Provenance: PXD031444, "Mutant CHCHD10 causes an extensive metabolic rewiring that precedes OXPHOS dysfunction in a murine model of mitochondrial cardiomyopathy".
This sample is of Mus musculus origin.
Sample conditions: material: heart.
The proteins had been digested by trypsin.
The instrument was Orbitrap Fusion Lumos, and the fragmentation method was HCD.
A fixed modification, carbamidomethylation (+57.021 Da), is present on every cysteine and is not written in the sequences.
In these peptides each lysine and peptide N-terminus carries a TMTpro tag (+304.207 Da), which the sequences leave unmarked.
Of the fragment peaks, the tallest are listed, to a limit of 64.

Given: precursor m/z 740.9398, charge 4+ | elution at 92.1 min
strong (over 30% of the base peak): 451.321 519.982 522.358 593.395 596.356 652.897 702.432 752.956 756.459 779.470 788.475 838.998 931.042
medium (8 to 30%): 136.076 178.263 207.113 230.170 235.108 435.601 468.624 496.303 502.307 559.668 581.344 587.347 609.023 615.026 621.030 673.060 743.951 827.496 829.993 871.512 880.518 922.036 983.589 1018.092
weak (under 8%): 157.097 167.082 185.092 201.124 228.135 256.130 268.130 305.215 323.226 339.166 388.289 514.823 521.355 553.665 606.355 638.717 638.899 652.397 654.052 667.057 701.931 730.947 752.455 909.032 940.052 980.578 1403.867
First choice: KGFSYLVTATTTVGVAYAAK
P(correct): 0.99
Modifications: only the fixed ones | Precursor mass error: +3.3 ppm | Bond coverage: 15 of 19 | Precursor neutral mass: 2959.730 Da
Peak identities: b7++ (702.432), y2+ (522.358), b6++ (652.897), y3+ (593.395), y1+ (451.321), y4+ (756.459), b8++ (752.956), b9++ (788.475), b5++ (596.356), b10++ (838.998), b9-H2O++ (779.470), b12-H2O++ (931.042), b8-H2O++ (743.951), y5+ (827.496), b10-H2O++ (829.993), b11-H2O++ (880.518), b5-H2O++ (587.347), imm. Y (136.076), b14++ (1018.092), y7+ (983.589), FS internal (235.108), FS-CO internal (207.113), b13-H2O++ (980.578), b4++ (514.823), tag ion (305.215), GVA internal (228.135), VT internal (201.124), b7+ (1403.867), b12++ (940.052), VG internal (157.097)